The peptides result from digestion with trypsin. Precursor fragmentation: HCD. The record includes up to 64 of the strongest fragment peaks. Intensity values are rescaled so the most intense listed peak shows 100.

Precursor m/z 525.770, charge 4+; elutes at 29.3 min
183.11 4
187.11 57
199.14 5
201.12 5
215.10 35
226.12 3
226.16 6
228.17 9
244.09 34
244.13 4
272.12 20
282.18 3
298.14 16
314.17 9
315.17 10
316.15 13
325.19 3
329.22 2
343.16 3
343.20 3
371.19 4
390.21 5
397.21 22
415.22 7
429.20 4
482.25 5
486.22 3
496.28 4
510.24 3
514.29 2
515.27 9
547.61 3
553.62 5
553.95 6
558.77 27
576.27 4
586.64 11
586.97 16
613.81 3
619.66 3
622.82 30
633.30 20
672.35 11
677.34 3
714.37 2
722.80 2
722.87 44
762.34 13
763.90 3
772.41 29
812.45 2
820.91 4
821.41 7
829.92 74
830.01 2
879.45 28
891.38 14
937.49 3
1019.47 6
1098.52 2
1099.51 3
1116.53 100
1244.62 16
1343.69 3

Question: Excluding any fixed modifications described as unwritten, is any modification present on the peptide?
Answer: Nope.

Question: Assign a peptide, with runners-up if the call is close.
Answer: AGDVVDVTVKPKEEGGETNR [very high]

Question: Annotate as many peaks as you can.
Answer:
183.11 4 internal-VT-H2O
187.11 57 internal-DV-CO
199.14 5 internal-VV
201.12 5 internal-VT
215.10 35 internal-DV
226.12 3 ?
226.16 6 internal-KP
228.17 9 internal-VK
244.09 34 b3
244.13 4 ?
272.12 20 internal-GDV
282.18 3 ?
298.14 16 internal-DVT-H2O
314.17 9 internal-DVV
315.17 10 a4
316.15 13 internal-DVT
325.19 3 ?
329.22 2 internal-TVK
343.16 3 b4
343.20 3 ?
371.19 4 internal-GDVV
390.21 5 y3
397.21 22 ?
415.22 7 internal-VDVT
429.20 4 internal-DVVD
482.25 5 y13³⁺
486.22 3 ?
496.28 4 ?
510.24 3 y9²⁺
514.29 2 ?
515.27 9 y14³⁺
547.61 3 ?
553.62 5 y15³⁺
553.95 6 y15³⁺ isotope
558.77 27 y10²⁺
576.27 4 y5
586.64 11 y16³⁺
586.97 16 y16³⁺ isotope
613.81 3 y11-H2O²⁺
619.66 3 y17³⁺
622.82 30 y11²⁺
633.30 20 y6
672.35 11 y12²⁺
677.34 3 ?
714.37 2 ?
722.80 2 ?
722.87 44 y13²⁺
762.34 13 y7
763.90 3 y14-NH3²⁺
772.41 29 y14²⁺
812.45 2 ?
820.91 4 y15-H2O²⁺
821.41 7 y15-NH3²⁺
829.92 74 y15²⁺
830.01 2 ?
879.45 28 y16²⁺
891.38 14 y8
937.49 3 ?
1019.47 6 y9
1098.52 2 y10-H2O
1099.51 3 y10-NH3
1116.53 100 y10
1244.62 16 y11
1343.69 3 y12